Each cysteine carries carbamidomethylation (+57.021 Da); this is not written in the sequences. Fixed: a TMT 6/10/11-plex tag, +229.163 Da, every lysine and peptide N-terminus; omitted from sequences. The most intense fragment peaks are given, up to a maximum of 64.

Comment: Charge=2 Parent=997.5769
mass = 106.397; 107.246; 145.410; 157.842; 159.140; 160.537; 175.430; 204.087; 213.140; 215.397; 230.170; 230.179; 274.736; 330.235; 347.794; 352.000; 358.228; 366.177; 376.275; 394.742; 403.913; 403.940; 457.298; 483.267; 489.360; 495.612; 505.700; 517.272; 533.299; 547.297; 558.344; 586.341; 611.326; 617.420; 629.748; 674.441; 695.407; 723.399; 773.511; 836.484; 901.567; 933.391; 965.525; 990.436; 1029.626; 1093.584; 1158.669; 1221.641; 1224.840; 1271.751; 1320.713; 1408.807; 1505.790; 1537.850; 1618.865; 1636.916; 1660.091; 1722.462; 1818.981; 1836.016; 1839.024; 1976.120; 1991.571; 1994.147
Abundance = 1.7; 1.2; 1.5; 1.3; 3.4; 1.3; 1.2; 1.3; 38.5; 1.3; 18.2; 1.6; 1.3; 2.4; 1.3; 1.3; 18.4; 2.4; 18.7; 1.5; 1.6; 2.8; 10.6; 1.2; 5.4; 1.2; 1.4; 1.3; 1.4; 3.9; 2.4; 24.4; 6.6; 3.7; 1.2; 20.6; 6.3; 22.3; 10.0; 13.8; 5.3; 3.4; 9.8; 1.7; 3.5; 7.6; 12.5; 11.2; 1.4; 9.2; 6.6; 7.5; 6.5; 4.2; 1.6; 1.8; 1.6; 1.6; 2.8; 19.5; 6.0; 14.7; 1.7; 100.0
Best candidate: QVEHLEQQVGQLK
How sure: 99%
Chemical formula: C82[13C]8H150N22[15N]2O26 | Calculated mass: 1993.1362 Da | Bonds covered: 12 of 12 | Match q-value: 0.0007 | Organism: Homo sapiens | Stretches of unproven order: none
Annotation: [(1994.147, "parent"), (586.341, "b(3)"), (723.399, "b(4)"), (674.441, "y(4)"), (376.275, "y(1)"), (358.228, "b(1)"), (230.170, "cleaved tag"), (836.484, "b(5)"), (1158.669, "y(8)"), (1221.641, "b(8)"), (457.298, "b(2)"), (773.511, "y(5)"), (965.525, "b(6)"), (1271.751, "y(9)"), (1093.584, "b(7)"), (1408.807, "y(10)"), (611.326, "b(8)++"), (1320.713, "b(9)"), (1505.790, "b(11)"), (695.407, "a(4)"), (489.360, "y(2)"), (901.567, "y(6)"), (1537.850, "y(11)"), (547.297, "b(7)++"), (617.420, "y(3)"), (1029.626, "y(7)"), (558.344, "a(3)"), (366.177, "VEH internal"), (330.235, "a(1)"), (1636.916, "y(12)"), (1618.865, "b(12)"), (483.267, "b(6)++")]

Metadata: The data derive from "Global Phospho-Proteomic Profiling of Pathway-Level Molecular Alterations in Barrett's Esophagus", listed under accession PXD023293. Biological source: Homo sapiens. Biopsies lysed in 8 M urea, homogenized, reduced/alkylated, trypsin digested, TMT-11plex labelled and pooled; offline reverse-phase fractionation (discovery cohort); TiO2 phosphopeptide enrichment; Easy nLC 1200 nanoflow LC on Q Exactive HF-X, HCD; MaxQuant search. The sample: material: esophageal biopsy; multiplexed: Barrett's esophagus, paired adjacent normal and non-Barrett's control biopsies. Cleavage enzyme: trypsin. Acquired on Q Exactive HF-X. Fragment peaks have been charge-reduced to 1+ wherever their charge could be determined.